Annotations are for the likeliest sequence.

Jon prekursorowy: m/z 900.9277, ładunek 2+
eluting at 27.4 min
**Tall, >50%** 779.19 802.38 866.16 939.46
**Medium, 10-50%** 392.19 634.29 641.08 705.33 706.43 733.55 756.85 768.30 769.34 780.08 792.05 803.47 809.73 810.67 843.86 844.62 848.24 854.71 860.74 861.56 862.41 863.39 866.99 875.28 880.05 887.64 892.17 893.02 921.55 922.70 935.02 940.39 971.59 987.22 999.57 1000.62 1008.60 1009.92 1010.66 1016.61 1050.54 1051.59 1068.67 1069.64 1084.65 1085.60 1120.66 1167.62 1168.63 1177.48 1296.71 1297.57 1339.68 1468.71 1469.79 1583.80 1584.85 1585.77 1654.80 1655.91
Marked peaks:
- 802.38: y7
- 939.46: y8
- 779.19: y13^2+
- 1068.67: y9
- 999.57: b8
- 1583.80: b13
- 803.47: y7 M+1
- 1584.85: b13 M+1
- 1167.62: y10
- 1296.71: y11
- 1069.64: y9 M+1
- 940.39: y8 M+1
- 892.17: p-H2O^2+
- 705.33: y6
- 392.19: b3
- 1050.54: y9-H2O
- 1000.62: b8 M+1
- 971.59: a8
- 1654.80: b14
- 634.29: b5
- 1468.71: b12
- 1469.79: b12 M+1
- 1655.91: b14 M+1
- 1339.68: b11
- 1297.57: y11 M+1
- 733.55: b6
Best hit: MIFLEVEHPNEEDAK [99%]
Precursor mass error: +0.5 ppm | Intensity explained: 51% | Measured neutral mass: 1799.841 Da

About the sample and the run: Taxon: Eubacterium limosum. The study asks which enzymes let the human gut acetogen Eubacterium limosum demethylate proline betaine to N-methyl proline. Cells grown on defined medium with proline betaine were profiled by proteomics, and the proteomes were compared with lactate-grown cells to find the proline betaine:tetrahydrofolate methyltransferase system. Sample conditions: strain: ATCC 8486; material: cells; medium: defined medium with 50 mM proline betaine; treatment: growth substrate proline betaine. The protein sample was treated with trypsin for digestion. Spectra were acquired on Orbitrap Fusion. Low-resolution MS/MS; allow 0.5 m/z on fragment masses.